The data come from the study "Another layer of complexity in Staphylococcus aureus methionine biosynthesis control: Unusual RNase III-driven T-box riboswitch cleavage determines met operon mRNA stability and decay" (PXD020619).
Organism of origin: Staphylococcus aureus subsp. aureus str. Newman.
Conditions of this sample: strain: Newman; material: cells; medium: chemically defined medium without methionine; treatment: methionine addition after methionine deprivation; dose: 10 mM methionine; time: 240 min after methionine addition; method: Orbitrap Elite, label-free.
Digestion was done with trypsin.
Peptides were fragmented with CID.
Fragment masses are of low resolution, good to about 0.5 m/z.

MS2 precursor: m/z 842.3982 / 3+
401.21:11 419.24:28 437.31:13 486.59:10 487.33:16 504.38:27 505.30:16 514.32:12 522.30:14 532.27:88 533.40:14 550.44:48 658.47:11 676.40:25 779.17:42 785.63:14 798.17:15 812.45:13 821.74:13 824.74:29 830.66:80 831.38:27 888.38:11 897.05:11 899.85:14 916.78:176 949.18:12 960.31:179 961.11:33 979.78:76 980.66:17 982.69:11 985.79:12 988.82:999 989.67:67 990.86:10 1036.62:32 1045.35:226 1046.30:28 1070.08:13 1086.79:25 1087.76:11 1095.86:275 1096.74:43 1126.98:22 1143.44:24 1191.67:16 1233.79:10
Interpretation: N[Deamidated]GYTLGSPITMVVTNDDFTHWR [85%]
Modified residues: deamidation on N1 | Calculated mass: 2524.1693 Da | Intensity explained: 70% | Backbone bonds with an ion: 5 of 21 | Precursor neutral mass: 2524.173 Da
Assigned peaks:
ion	m/z
b4-H2O+	419.24
b5-H2O+	532.27
b5-H2O+ isotope	533.40
b5+	550.44
b7-H2O+	676.40
y15++	916.78
y16++	960.31
y17++	988.82
y18++	1045.35
y19++	1095.86